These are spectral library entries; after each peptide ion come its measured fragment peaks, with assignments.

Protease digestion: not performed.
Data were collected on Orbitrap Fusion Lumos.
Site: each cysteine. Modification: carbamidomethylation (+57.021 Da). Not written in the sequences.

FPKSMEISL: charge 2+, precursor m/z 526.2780
'102.055': 19 <immonium E>
'110.071': 18
'120.081': 359 <immonium F>
'129.102': 98
'132.102': 365 <y_1>
'136.075': 50
'143.118': 20
'155.117': 22
'165.102': 26
'166.086': 14
'173.128': 555
'197.128': 13
'199.180': 12
'201.123': 255 <y_2-H2O>
'215.138': 20 <internal EI-CO>
'217.133': 62 <a_2>
'219.079': 13 <internal SM>
'219.134': 804 <y_2>
'226.154': 66 <internal PK>
'233.164': 21
'243.133': 17 <internal EI>
'245.127': 41 <b_2>
'263.138': 13
'276.134': 40
'332.216': 18 <y_3>
'348.121': 53 <internal SME>
'348.190': 16
'373.223': 53 <b_3>
'378.191': 13
'390.190': 14
'394.634': 16
'417.214': 17 <b_7++>
'442.243': 13 <b_4-H2O>
'443.738': 32 <y_8-H2O++>
'444.227': 15 <y_8-NH3++>
'451.725': 27 <b_8-H2O++>
'460.255': 41 <b_4>
'461.201': 28
'476.215': 28 <internal KSME>
'486.305': 16
'488.317': 19
'515.298': 19
'517.273': 17 <prec-H2O++>
'519.268': 25
'548.238': 15
'561.305': 20
'571.286': 31
'573.269': 98 <internal PKSME>
'575.350': 253
'589.299': 63
'591.294': 62 <b_5>
'595.521': 13
'617.899': 13
'632.349': 16
'634.248': 13
'658.365': 61
'660.303': 40
'668.342': 12
'676.140': 13
'676.335': 24
'678.326': 17
'685.396': 24
'686.350': 224 <internal PKSMEI>
'692.341': 127 <a_6>
'702.322': 48 <b_6-H2O>
'703.408': 318
'719.386': 72
'720.336': 980 <b_6>
'726.224': 30
'737.391': 21
'739.303': 13
'762.352': 17
'772.333': 43
'773.387': 161
'787.416': 45
'788.403': 20
'789.347': 38
'789.419': 20 <y_7-H2O>
'804.470': 18
'805.422': 283 <a_7>
'807.362': 239
'807.432': 21 <y_7>
'815.411': 82 <b_7-H2O>
'815.439': 32
'832.465': 27
'833.420': 999 <b_7>
'834.450': 20
'850.477': 699
'874.447': 14
'875.437': 16
'881.388': 23
'886.472': 20 <y_8-H2O>
'887.326': 70
'892.456': 65 <a_8>
'902.442': 138 <b_8-H2O>
'904.480': 212 <y_8>
'919.499': 13
'920.452': 438 <b_8>
'927.357': 33
'1050.390': 86
ID confidence: almost certain

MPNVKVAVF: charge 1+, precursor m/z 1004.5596
'104.053': 52 <immonium M>
'120.081': 38 <immonium F>
'129.102': 210
'136.075': 39
'138.055': 15
'143.117': 18 <internal VA-CO>
'155.117': 29
'166.086': 17 <y_1>
'169.097': 15
'171.112': 33 <internal VA>
'181.097': 44
'183.149': 39
'184.107': 19 <internal PN-CO>
'186.123': 99 <internal NV-CO>
'201.105': 87 <a_2>
'210.159': 40
'211.143': 15
'212.091': 17
'212.103': 313 <internal PN>
'214.118': 69 <internal NV>
'225.158': 18
'228.116': 52
'228.170': 109 <internal VK>
'229.100': 217 <b_2>
'229.128': 14
'233.128': 22
'238.154': 33
'256.164': 25
'266.149': 27
'270.180': 29 <internal VAV>
'278.112': 14
'283.175': 98
'299.207': 66 <internal KVA>
'308.160': 22
'309.227': 21
'311.170': 619 <internal PNV>
'325.132': 81
'325.186': 23
'326.116': 45
'327.202': 38
'327.238': 26 <internal VKV>
'328.196': 54
'342.213': 25 <internal NVK>
'343.142': 999 <b_3>
'370.279': 56
'397.189': 76
'398.275': 122 <internal VKVA>
'408.258': 15
'414.215': 759 <a_4>
'422.238': 80
'423.269': 26
'424.200': 36 <b_4-H2O>
'424.255': 21
'425.184': 20 <b_4-NH3>
'426.269': 33
'439.265': 236 <internal PNVK>
'441.280': 39 <internal NVKV>
'442.210': 805 <b_4>
'459.237': 90
'469.276': 24
'481.274': 33
'495.294': 22
'496.258': 49
'497.344': 27
'510.340': 53
'512.318': 20
'520.323': 193
'521.307': 34
'529.313': 16
'538.333': 164 <internal PNVKV>
'552.294': 35 <b_5-H2O>
'553.279': 88 <b_5-NH3>
'563.354': 142 <y_5>
'570.305': 392 <b_5>
'581.379': 16
'592.344': 23
'593.374': 23
'596.320': 29
'609.371': 147 <internal PNVKVA>
'611.386': 32
'619.353': 17
'624.356': 58
'634.336': 33
'641.383': 164 <a_6>
'651.363': 580 <b_6-H2O>
'652.346': 60 <b_6-NH3>
'662.422': 40 <y_6>
'669.374': 639 <b_6>
'695.389': 52
'708.439': 108
'712.417': 66 <a_7>
'722.399': 39 <b_7-H2O>
'723.381': 20 <b_7-NH3>
'723.428': 16
'740.411': 599 <b_7>
'794.458': 30
'811.484': 53 <a_8>
'821.468': 18 <b_8-H2O>
'822.452': 28 <b_8-NH3>
'839.479': 251 <b_8>
ID confidence: almost certain

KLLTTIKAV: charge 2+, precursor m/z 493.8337
'101.107': 26 <a_1>
'102.054': 23
'110.071': 53
'118.086': 41 <y_1>
'120.080': 87
'129.102': 999
'132.102': 194
'136.075': 693
'143.117': 51
'155.117': 53
'166.086': 23
'173.128': 52
'187.143': 46
'189.123': 117 <y_2>
'193.096': 22
'197.164': 93
'200.138': 36
'201.123': 44
'214.191': 24 <a_2>
'219.133': 165
'221.091': 33
'224.175': 27 <b_2-H2O>
'225.159': 62 <b_2-NH3>
'226.154': 25
'242.185': 113 <b_2>
'243.132': 29
'243.153': 38
'263.104': 66
'279.133': 164
'295.164': 137
'298.175': 101 <internal LTT-H2O>
'312.154': 29
'316.185': 26 <internal LTT>
'317.217': 149 <y_3>
'337.259': 36 <b_3-H2O>
'355.268': 64 <b_3>
'369.247': 23
'371.186': 39
'401.274': 22
'411.259': 69
'417.774': 27
'429.234': 23
'429.269': 60 <internal LLTT>
'430.301': 27 <y_4>
'471.286': 22
'478.238': 42
'485.240': 23
'515.317': 37
'531.348': 36 <y_5>
'539.355': 29 <b_5-H2O>
'557.364': 80 <b_5>
'574.262': 22
'592.273': 56
'604.303': 28
'604.352': 25
'606.297': 26
'610.395': 25
'627.343': 90
'628.400': 167
'632.394': 122 <y_6>
'634.424': 23
'642.453': 70 <a_6>
'652.435': 74 <b_6-H2O>
'666.356': 23
'670.447': 218 <b_6>
'673.328': 49
'675.325': 25
'687.475': 45
'691.341': 234
'693.333': 62
'697.432': 62
'698.321': 50
'705.399': 26
'723.473': 55
'725.427': 70
'727.469': 22 <y_7-H2O>
'730.390': 44
'732.400': 29
'741.366': 179
'741.483': 66
'745.479': 259 <y_7>
'751.353': 35
'767.401': 110
'769.360': 315
'798.539': 72 <b_7>
'806.414': 42
'824.423': 337
'825.656': 22
'828.399': 109
'838.383': 142
'841.583': 57 <a_8>
'851.569': 87 <b_8-H2O>
'855.409': 24
'856.391': 270
'858.565': 112 <y_8>
'869.583': 188 <b_8>
'887.588': 61
'957.560': 107
'986.658': 580 <prec>
'1053.405': 54
ID confidence: almost certain